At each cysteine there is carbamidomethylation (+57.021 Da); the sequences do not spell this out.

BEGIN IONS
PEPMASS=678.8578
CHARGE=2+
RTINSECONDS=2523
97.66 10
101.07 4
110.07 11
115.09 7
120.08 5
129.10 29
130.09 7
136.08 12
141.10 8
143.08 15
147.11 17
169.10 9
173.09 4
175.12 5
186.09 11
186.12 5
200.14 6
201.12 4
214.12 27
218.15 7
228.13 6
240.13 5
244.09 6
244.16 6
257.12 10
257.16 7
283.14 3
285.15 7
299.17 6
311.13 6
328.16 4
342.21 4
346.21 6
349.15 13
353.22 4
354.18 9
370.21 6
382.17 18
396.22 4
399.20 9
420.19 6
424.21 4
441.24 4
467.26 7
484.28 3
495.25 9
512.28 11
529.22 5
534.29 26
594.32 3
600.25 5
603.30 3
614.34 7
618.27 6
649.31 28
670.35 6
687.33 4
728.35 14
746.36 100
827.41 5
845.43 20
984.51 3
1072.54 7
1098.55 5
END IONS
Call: AAAANIVPN[Deamidated]STGAAK
Certainty: 0.99
Error: -2.5 ppm
Intensity explained: 69%
Measured neutral mass: 1355.701 Da
Labelled peaks:
m/z 115.09: a2
m/z 129.10: y1-H2O
m/z 130.09: y1-NH3
m/z 143.08: b2
m/z 147.11: y1
m/z 186.09: internal AN
m/z 186.12: a3
m/z 200.14: y2-H2O
m/z 201.12: y2-NH3
m/z 214.12: b3
m/z 218.15: y2
m/z 228.13: internal NI
m/z 257.12: internal AAN
m/z 257.16: a4
m/z 285.15: b4
m/z 299.17: internal ANI
m/z 328.16: internal AAAN
m/z 346.21: y4
m/z 370.21: internal AANI
m/z 382.17: b5-NH3
m/z 399.20: b5
m/z 484.28: a6
m/z 495.25: b6-NH3
m/z 512.28: b6
m/z 529.22: internal PN[Deamidated]STGA
m/z 534.29: y6
m/z 649.31: y7
m/z 670.35: p-NH3 2+
m/z 728.35: y8-H2O
m/z 746.36: y8
m/z 845.43: y9

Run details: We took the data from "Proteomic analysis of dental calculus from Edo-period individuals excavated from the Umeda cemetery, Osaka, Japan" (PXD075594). Experimental condition: organism: Homo sapiens; material: dental calculus (archaeological). Enzyme used for proteolysis: trypsin. Instrument and fragmentation method: Q Exactive Plus, HCD.